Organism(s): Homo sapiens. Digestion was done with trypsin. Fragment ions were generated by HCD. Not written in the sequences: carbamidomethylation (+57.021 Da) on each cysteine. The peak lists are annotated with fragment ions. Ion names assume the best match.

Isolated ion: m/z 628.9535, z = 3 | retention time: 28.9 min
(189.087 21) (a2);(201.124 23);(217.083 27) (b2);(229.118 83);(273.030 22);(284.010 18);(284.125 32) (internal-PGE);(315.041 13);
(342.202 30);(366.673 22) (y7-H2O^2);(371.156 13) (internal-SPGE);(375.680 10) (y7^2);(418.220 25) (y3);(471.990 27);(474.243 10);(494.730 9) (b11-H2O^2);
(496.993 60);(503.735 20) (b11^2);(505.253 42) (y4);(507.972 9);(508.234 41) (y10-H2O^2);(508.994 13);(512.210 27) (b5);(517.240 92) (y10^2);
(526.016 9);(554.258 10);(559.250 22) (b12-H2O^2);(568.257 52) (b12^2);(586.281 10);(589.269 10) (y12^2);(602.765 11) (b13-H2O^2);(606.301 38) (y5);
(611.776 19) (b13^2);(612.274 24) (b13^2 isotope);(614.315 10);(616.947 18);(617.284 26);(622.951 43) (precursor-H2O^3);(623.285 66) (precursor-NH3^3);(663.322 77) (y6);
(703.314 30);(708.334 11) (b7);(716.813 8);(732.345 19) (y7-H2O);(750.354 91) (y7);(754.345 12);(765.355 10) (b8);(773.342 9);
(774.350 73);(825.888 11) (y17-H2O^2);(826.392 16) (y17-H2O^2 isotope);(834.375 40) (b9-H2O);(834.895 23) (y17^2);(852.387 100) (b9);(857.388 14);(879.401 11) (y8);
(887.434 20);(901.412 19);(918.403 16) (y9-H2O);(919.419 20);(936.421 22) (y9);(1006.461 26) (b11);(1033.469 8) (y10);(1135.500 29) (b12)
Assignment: SESAHPVGSPGESGTSGWR
Match probability: 0.99
Modified residues: none
Mass error: -0.6 ppm
Cleavages seen: 12 of 18
Protein match: Ephrin-A4 (EFNA4, P52798)
Species: Homo sapiens
Order taken from the database: S1-E2, S3-H5, P6-V7, G17-R19